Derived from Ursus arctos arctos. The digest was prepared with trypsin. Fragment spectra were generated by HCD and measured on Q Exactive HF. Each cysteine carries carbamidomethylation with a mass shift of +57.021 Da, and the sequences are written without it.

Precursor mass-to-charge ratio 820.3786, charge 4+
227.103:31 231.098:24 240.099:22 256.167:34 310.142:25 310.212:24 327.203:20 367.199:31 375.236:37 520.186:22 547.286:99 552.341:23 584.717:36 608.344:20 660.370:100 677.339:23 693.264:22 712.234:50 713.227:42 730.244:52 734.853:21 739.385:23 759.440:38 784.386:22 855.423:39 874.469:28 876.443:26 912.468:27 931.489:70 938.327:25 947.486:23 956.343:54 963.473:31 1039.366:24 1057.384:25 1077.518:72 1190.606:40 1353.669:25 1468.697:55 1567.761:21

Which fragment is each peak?
  367.199 y3
  608.344 y5
  739.385 y6
  876.443 y7
  963.473 y8
  1077.518 y9
  1190.606 y10
  1353.669 y11
  677.339 y11^2+
  1468.697 y12
  734.853 y12^2+
  1567.761 y13
  784.386 y13^2+
  855.423 y15^2+
  947.486 y17^2+
  730.244 b6
  956.343 b8
  1057.384 b9
  712.234 b6-H2O
  713.227 b6-NH3
  938.327 b8-H2O
  227.103 int. PE
  231.098 int. ET
  256.167 int. AAL
  327.203 int. AALA

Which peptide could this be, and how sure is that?
QPNCDDPETEQAALAAVDYINSHMLQGYK
ID confidence: near certain
Other contenders: none